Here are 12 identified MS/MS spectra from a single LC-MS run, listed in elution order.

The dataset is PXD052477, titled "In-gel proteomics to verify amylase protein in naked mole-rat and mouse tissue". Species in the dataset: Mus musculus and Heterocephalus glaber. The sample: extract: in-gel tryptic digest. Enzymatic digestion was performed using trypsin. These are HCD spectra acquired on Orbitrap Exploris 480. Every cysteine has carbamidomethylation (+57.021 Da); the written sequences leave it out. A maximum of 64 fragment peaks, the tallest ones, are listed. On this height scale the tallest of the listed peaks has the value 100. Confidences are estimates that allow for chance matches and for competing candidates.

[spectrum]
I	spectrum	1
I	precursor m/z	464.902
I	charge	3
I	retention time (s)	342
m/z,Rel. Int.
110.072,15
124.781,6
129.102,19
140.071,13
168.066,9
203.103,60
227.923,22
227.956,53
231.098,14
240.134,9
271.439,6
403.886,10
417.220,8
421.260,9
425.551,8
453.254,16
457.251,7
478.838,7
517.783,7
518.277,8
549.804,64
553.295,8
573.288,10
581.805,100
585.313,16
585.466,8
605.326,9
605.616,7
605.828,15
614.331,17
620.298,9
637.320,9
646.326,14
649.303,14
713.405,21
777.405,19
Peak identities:
| m/z | ion |
|---|---|
| 777.405 | y6 |
| 453.254 | y7^2 +K |
| 553.295 | y9^2 +AE |
| 581.805 | y10^2 +G |
| 646.326 | y11^2 +E |
| 231.098 | b2 +TE |
| 457.251 | y4-64 |
| 585.313 | y5-64 |
| 713.405 | y6-64 |
| 549.804 | y10-64^2 |
| 573.288 | y10-17^2 |
| 614.331 | y11-64^2 |
| 637.320 | y11-18^2 |
| 203.103 | a2 |
Proposed peptide: TEGAEKKQQM[Oxidation]AR (confidence 99%)
Formula: C55H97N19O21S
Share of listed intensity explained: 58%

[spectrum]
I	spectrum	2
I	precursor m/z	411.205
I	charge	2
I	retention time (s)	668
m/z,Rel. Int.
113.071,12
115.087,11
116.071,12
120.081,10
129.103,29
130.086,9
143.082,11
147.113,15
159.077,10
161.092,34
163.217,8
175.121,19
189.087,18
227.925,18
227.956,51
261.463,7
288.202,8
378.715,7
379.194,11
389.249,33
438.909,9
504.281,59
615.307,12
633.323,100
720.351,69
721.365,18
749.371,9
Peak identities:
| m/z | ion |
|---|---|
| 175.121 | y1 +R |
| 288.202 | y2 +I |
| 389.249 | y3 +T |
| 504.281 | y4 +D |
| 633.323 | y5 +E |
| 720.351 | y6 +S |
| 189.087 | b2 +TS |
| 615.307 | y5-18 |
| 161.092 | a2 |
Proposed peptide: TSEDTIR (confidence 99%)
Formula: C32H56N10O15
Share of listed intensity explained: 58%

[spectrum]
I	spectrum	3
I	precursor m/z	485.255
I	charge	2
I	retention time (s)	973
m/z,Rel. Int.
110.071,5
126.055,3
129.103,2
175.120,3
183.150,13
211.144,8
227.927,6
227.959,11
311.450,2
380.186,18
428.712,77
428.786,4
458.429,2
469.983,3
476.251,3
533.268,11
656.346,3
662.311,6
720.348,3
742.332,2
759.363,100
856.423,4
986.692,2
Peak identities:
| m/z | ion |
|---|---|
| 175.120 | y1 +R |
| 476.251 | y4 +EAT |
| 533.268 | y5 +G |
| 662.311 | y6 +E |
| 759.363 | y7 +P |
| 380.186 | y7^2 |
| 856.423 | y8 +P |
| 428.712 | y8^2 |
| 211.144 | b2 +LP |
| 742.332 | y7-17 |
| 183.150 | a2 |
Proposed peptide: LPPEGEATR (confidence 99%)
Formula: C41H68N12O15
Share of listed intensity explained: 84%
Protein match: Protein PAXX isoform X1 (CUNH9orf142, A0AAX6QY35)

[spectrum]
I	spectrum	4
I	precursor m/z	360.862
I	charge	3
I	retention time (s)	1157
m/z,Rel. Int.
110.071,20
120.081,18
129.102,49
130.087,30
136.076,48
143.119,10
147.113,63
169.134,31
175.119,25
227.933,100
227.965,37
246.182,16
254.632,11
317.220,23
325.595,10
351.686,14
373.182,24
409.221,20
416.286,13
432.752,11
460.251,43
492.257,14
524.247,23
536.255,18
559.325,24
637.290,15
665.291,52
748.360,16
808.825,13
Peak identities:
| m/z | ion |
|---|---|
| 147.113 | y1 +K |
| 246.182 | y2 +V |
| 317.220 | y3 +A |
| 416.286 | y4 +V |
| 432.752 | y7^2 +RYE |
| 373.182 | b3 +SER |
| 536.255 | b4 +Y |
| 665.291 | b5 +E |
| 129.102 | y1-18 |
| 130.087 | y1-17 |
| 136.076 | Y immonium |
Proposed peptide: SERYEVAVK (confidence 99%)
Formula: C47H77N13O16
Share of listed intensity explained: 44%

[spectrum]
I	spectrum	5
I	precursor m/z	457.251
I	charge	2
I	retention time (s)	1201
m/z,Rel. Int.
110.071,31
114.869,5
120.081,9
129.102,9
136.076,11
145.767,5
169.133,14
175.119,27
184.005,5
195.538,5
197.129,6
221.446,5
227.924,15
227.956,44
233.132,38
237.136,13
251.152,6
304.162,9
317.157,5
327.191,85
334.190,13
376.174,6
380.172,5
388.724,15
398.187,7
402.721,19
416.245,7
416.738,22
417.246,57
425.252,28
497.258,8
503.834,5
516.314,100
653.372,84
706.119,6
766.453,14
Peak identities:
| m/z | ion |
|---|---|
| 175.119 | y1 +R |
| 304.162 | y2 +E |
| 417.246 | y3 +I |
| 516.314 | y4 +V |
| 653.372 | y5 +H |
| 327.191 | y5^2 |
| 766.453 | y6 +L |
| 398.187 | b3 +M[Oxidation]LH |
| 497.258 | b4 +V |
| 197.129 | b2-64 |
| 334.190 | b3-64 |
| 380.172 | b3-18 |
| 233.132 | a2 |
| 425.252 | prec-64^2 |
| 237.136 | int(HV) |
| 251.152 | int(LH) |
| 110.071 | H immonium |
Proposed peptide: M[Oxidation]LHVIER (confidence 99%)
Formula: C39H68N12O11S
Share of listed intensity explained: 72%
Protein match: Probable imidazolonepropionase (Amdhd1, G5C0T0)

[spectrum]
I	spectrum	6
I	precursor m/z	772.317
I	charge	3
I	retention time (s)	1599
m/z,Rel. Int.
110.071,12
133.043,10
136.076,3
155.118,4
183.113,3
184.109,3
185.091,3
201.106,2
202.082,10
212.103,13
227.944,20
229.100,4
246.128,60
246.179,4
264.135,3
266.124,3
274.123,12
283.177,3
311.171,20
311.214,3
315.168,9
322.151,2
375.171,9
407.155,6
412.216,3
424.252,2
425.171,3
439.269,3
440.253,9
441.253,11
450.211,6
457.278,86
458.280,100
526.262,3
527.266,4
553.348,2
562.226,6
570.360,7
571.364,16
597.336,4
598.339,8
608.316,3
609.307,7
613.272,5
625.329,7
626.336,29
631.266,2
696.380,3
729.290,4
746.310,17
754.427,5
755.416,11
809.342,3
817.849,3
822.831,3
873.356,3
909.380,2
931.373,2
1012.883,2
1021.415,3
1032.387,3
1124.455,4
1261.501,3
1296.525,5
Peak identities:
| m/z | ion |
|---|---|
| 425.171 | y3 +QYD |
| 562.226 | y4 +H |
| 746.310 | y6 +PS |
| 909.380 | y7 +Y |
| 1124.455 | y9 +NT |
| 631.266 | y10^2 +H |
| 1021.415 | y17^2 |
| 274.123 | b2 +CL |
| 375.171 | b3 +T |
| 407.155 | y3-18 |
| 729.290 | y6-17 |
| 133.043 | a1 |
| 246.128 | a2 |
| 322.151 | int(PSH) |
| 450.211 | int(PSHQ) |
| 613.272 | int(PSHQY) |
| 110.071 | H immonium |
| 136.076 | Y immonium |
Proposed peptide: CLTTDEYNGHNTYPSHQYD (confidence 90%)
Formula: C98H135N27O37S
Share of listed intensity explained: 27%
Protein match: Flavin reductase (NADPH) (BLVRB, A0A0P6JUR8)

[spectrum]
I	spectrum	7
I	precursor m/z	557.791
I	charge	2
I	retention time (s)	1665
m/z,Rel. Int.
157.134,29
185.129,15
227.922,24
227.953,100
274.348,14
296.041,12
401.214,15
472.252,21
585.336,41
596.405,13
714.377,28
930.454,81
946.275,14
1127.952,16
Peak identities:
| m/z | ion |
|---|---|
| 401.214 | y3 +PER |
| 472.252 | y4 +A |
| 585.336 | y5 +L |
| 930.454 | y8 +SEE |
| 185.129 | b2 +AI |
| 157.134 | a2 |
Proposed peptide: AISEELAPER (confidence 90%)
Formula: C47H79N13O18
Share of listed intensity explained: 48%

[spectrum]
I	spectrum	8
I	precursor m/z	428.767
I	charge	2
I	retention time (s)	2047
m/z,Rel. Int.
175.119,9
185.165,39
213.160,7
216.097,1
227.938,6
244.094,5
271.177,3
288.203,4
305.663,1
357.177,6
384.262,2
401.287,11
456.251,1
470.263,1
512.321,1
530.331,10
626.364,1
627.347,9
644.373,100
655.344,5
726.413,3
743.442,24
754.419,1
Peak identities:
| m/z | ion |
|---|---|
| 175.119 | y1 +R |
| 288.203 | y2 +I |
| 401.287 | y3 +L |
| 530.331 | y4 +E |
| 644.373 | y5 +N |
| 743.442 | y6 +V |
| 213.160 | b2 +LV |
| 456.251 | b4 +NE |
| 271.177 | y2-17 |
| 384.262 | y3-17 |
| 512.321 | y4-18 |
| 626.364 | y5-18 |
| 627.347 | y5-17 |
| 726.413 | y6-17 |
| 185.165 | a2 |
| 216.097 | int(NE-28) |
| 244.094 | int(NE) |
| 357.177 | int(NEL) |
| 470.263 | int(NELI) |
Proposed peptide: LVNELIR (confidence 99%)
Formula: C38H69N11O11
Share of listed intensity explained: 95%
Protein match: Platelet-activating factor acetylhydrolase IB subunit alpha1 (Pafah1b3, G5AZR4)

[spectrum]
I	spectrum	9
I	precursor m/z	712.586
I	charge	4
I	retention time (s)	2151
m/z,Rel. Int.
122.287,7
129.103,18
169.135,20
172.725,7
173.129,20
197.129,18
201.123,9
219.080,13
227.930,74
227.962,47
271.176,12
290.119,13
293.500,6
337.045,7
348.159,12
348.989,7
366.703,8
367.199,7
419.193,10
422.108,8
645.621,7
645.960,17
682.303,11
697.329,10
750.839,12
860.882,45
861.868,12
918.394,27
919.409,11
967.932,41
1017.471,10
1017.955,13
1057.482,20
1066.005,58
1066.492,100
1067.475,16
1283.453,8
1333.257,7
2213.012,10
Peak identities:
| m/z | ion |
|---|---|
| 366.703 | y5^2 |
| 682.303 | y11^2 |
| 750.839 | y12^2 +H |
| 860.882 | y14^2 +GY |
| 918.394 | y15^2 +D |
| 967.932 | y16^2 +V |
| 645.621 | y16^3 |
| 1017.471 | y17^2 +V |
| 1066.005 | y18^2 +P |
| 201.123 | b2 +SI |
| 348.159 | b3 +M[Oxidation] |
| 419.193 | b4 +A |
| 1057.482 | y18-17^2 |
| 2213.012 | y19-17 |
| 173.129 | a2 |
| 290.119 | int(M[Oxidation]AA) |
Proposed peptide: SIM[Oxidation]AAAGVPVVDGYHGEDQSDQCLRR (confidence 90%)
Formula: C117H187N37O42S2
Share of listed intensity explained: 41%

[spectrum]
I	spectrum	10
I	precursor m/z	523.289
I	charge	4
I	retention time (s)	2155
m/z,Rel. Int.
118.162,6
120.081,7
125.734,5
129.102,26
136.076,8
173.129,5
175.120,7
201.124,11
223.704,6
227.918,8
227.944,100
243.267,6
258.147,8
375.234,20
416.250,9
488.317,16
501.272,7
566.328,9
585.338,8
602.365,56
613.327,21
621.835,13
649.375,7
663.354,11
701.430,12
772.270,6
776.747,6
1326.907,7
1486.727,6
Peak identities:
| m/z | ion |
|---|---|
| 175.120 | y1 +R |
| 375.234 | y3 +SL |
| 488.317 | y4 +I |
| 602.365 | y5 +N |
| 701.430 | y6 +V |
| 416.250 | b4 |
| 501.272 | b10^2 |
| 621.835 | b12^2 +LQ |
| 585.338 | y5-17 |
| 613.327 | b12-17^2 |
| 173.129 | int(IS-28) |
| 201.124 | int(IS) |
Proposed peptide: KISSPTGSKDLQM[Oxidation]VNISLR (confidence 90%)
Formula: C88H156N26O30S
Share of listed intensity explained: 45%

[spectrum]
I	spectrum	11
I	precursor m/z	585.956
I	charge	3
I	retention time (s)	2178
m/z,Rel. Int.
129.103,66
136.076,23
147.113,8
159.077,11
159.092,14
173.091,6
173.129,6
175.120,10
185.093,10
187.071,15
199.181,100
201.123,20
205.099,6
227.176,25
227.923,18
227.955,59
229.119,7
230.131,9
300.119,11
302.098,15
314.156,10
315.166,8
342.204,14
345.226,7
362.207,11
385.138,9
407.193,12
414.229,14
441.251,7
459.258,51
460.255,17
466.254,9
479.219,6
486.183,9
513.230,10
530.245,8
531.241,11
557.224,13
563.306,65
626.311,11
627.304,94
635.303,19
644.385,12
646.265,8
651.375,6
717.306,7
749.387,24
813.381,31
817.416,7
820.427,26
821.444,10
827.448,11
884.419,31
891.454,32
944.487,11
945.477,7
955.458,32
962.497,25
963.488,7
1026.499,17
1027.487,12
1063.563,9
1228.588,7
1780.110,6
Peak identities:
| m/z | ion |
|---|---|
| 175.120 | y1 +R |
| 530.245 | y4 +HM[Oxidation]A |
| 627.304 | y5 +P |
| 314.156 | y5^2 |
| 813.381 | y6 +W |
| 407.193 | y6^2 |
| 884.419 | y7 +A |
| 955.458 | y8 +A |
| 1026.499 | y9 +A |
| 1228.588 | y11 +TT |
| 227.176 | b2 +LI |
| 342.204 | b3 +D |
| 466.254 | y4-64 |
| 513.230 | y4-17 |
| 563.306 | y5-64 |
| 749.387 | y6-64 |
| 820.427 | y7-64 |
| 891.454 | y8-64 |
| 962.497 | y9-64 |
| 199.181 | a2 |
| 302.098 | int(DAD) |
| 315.166 | int(TAAA) |
| 159.092 | W immonium |
Proposed peptide: LIDADTTAAAWPHM[Oxidation]AR (confidence 99%)
Formula: C76H118N22O24S
Share of listed intensity explained: 52%

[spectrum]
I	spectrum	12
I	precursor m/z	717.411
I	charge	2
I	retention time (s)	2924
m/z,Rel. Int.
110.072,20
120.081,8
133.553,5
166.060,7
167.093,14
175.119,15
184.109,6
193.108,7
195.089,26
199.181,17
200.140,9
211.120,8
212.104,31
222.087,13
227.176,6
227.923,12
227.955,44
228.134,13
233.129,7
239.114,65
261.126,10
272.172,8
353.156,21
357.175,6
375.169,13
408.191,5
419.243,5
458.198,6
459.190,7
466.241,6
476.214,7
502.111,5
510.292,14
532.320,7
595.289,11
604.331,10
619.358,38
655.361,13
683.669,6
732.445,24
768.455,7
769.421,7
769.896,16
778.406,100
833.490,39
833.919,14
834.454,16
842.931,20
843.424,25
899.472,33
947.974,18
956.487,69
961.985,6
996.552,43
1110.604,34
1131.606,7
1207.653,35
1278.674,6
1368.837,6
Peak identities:
| m/z | ion |
|---|---|
| 175.119 | y1 +R |
| 272.172 | y2 +P |
| 532.320 | y4 +FL |
| 619.358 | y5 +S |
| 732.445 | y6 +I |
| 833.490 | y7 +T |
| 996.552 | y8 +Y |
| 1110.604 | y9 +N |
| 1207.653 | y10 +P |
| 604.331 | y10^2 |
| 227.176 | b2 +IL |
| 199.181 | a2 |
| 375.169 | int(PNY) |
| 476.214 | int(PNYT) |
| 120.081 | F immonium |
Proposed peptide: ILPNYTISFLPR (confidence 99%)
Formula: C69H108N16O17
Share of listed intensity explained: 29%